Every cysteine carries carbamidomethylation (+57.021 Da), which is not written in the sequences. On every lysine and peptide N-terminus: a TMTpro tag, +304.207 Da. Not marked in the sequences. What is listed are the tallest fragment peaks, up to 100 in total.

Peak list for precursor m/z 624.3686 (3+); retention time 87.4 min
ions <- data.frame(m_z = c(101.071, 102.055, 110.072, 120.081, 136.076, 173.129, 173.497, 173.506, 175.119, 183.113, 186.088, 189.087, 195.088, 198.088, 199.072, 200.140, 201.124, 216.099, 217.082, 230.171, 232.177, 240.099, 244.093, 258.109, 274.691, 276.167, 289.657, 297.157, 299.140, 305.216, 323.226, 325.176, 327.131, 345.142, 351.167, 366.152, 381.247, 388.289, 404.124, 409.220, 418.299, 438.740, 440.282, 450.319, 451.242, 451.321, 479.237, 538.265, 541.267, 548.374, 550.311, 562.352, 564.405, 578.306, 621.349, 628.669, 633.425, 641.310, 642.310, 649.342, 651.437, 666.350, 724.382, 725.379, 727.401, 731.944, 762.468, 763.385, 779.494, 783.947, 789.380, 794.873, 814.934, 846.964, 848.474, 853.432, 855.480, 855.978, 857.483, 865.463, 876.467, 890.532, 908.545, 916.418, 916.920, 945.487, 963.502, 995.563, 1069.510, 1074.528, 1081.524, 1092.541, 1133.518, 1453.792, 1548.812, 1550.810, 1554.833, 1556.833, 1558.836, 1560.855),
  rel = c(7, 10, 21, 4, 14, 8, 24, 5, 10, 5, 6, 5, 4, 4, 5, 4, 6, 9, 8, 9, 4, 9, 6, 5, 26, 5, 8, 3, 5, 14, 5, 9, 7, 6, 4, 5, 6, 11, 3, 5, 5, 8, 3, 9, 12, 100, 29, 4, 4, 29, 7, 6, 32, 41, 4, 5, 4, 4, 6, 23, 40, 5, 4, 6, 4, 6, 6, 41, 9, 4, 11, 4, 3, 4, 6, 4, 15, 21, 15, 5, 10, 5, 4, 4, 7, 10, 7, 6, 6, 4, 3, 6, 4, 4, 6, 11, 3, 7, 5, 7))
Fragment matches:
175.119: y1
409.220: y3
538.265: y4
550.311: y6++
1453.792: y10
727.401: y10++
418.299: b1
562.352: b3
731.944: b8++
102.055: imm E
136.076: imm Y
305.216: tag ion
Proposed peptides:
  LSGPLKEEYAR, 0.90
Modified residues: only the fixed ones | Chemical formula: C72[13C]14H141N17[15N]4O24 | Calculated mass: 1870.0809 Da | Error: +1.6 ppm | Matched intensity: 9% | Backbone bonds with an ion: 6 of 10 | Source protein: Phosphomevalonate kinase (Pmvk, Q9D1G2) | Residues: 43-53 | Protein's organism: Mus musculus | Order taken from the database: S2-G3, P4-L5, K6-E7, Y9-A10

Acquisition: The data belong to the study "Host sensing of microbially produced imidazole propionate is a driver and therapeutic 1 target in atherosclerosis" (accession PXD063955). Sample source (organism): Mus musculus. Peptides were generated by digestion with trypsin. Mass spectrometer Orbitrap Fusion, fragmentation HCD.